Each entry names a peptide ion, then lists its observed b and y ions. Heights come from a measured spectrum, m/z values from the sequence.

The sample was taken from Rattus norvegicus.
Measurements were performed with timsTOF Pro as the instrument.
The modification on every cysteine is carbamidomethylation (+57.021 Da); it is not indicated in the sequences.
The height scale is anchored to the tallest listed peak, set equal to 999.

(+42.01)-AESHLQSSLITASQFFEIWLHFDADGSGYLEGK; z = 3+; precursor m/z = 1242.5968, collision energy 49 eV
580.273 491 b5
605.309 438 b11++
708.331 368 b6
795.363 307 b7
810.399 517 y8
821.907 605 b15++
925.426 999 y9
1016.505 482 b18++
1109.544 175 b19++

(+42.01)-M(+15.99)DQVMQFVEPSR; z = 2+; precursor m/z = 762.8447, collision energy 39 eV
305.080 632 b2
359.204 463 y3
433.139 639 b3
488.246 543 y4
532.207 999 b4
587.315 169 y5
663.248 602 b5
734.383 360 y6
791.306 676 b6
862.442 507 y7
938.375 389 b7
993.482 529 y8
1037.443 507 b8
1092.551 309 y9
1335.636 602 y11

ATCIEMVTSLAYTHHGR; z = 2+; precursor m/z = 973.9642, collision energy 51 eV
333.123 453 b3
369.199 462 y3
446.207 379 b4
506.258 518 y4
575.249 259 b5
706.290 407 b6
770.369 361 y6
805.358 407 b7
841.406 999 y7
906.406 426 b8
954.490 518 y8
993.438 185 b9
1041.522 611 y9
1142.570 934 y10
1241.639 453 y11
1372.679 398 y12
1578.729 130 b14